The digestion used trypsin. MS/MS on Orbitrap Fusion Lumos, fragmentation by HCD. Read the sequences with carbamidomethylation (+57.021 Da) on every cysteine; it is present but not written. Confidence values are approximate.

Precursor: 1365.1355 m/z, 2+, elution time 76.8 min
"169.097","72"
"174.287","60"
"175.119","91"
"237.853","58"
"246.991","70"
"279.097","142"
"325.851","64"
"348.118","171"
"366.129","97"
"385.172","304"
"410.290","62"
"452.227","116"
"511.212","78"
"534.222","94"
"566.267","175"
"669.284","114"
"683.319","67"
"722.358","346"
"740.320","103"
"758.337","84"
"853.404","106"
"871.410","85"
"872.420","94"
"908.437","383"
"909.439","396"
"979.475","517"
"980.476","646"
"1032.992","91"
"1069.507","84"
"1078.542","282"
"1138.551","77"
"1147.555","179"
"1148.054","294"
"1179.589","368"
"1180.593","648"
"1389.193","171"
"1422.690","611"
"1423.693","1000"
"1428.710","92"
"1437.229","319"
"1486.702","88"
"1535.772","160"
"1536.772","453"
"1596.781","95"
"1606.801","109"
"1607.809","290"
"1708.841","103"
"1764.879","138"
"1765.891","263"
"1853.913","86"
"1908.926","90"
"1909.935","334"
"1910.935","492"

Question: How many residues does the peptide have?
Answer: Peptide length = 25 residues.

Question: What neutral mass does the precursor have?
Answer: The expression (m/z − 1.00728) × 2 evaluates to 2728.256 Da.

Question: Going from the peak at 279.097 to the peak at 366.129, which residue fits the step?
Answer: Taking the difference yields 87.032, in agreement with serine (S), residue mass 87.032.

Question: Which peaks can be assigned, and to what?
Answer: 175.12 [y1]; 452.23 [y3]; 566.27 [y4]; 722.36 [y5]; 908.44 [y6]; 979.48 [y7]; 1078.54 [y8]; 1179.59 [y9]; 1422.69 [y11]; 1535.77 [y12]; 1606.80 [y13]; 1764.88 [y15]; 1908.93 [y17]; 279.10 [b2]; 366.13 [b3]; 534.22 [b5]; 348.12 [b3-H2O]; 385.17 [internal PATD]; 909.44 [y6 13C]; 1423.69 [y11 13C]; 1765.89 [y15 13C]

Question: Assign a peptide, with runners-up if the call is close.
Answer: YDSAPATDGSGTALGWTVAWK[+27.9949]NNYR (0.90)

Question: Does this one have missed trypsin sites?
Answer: There are none.

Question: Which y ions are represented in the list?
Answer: y1, y3, y4, y5, y6, y7, y8, y9, y11, y12, y13, y15 and y17.

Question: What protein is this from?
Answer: Streptavidin (P22629, Streptomyces avidinii), residues 84 to 108.

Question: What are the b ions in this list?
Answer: b2, b3 and b5.